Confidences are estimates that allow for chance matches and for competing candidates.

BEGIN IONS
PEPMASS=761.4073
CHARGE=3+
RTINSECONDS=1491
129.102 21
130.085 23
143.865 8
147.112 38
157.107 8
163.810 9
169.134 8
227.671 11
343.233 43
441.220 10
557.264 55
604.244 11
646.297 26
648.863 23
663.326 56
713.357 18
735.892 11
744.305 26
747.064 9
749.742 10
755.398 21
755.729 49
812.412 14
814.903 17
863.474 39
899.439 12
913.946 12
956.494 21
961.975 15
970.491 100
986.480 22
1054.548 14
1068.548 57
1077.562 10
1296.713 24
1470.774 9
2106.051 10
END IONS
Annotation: 129.102 y1-H2O; 130.085 y1-NH3; 147.112 y1; 343.233 y3; 441.220 b9-H2O++; 557.264 b5; 648.863 y12++; 713.357 b7; 735.892 y14++; 755.398 parent-H2O+++; 755.729 parent-NH3+++; 812.412 b8; 814.903 b16++; 863.474 y17++; 899.439 b9; 913.946 b18++; 961.975 b19-NH3++; 970.491 b19++; 986.480 b10; 1054.548 y21-H2O++; 1068.548 b21++; 1296.713 y12; 1470.774 y14
Possible identities:
1) RPTSN(deam)GVVSSPNSTSRPTLPVK [good, 90%]
PTMs: deamidation on N5 | Calculated monoisotopic mass: 2281.2026 Da | Cleavages seen: 9 of 21 | Taxon: Homo sapiens | Neutral mass: 2281.200 Da

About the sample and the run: Sample: Homo sapiens. Sample conditions: material: colon biopsy tissue; clinical group: severe ulcerative colitis; treatment: none (no infliximab history). Protease used: trypsin. Data were collected with HCD fragmentation on Orbitrap Exploris 480.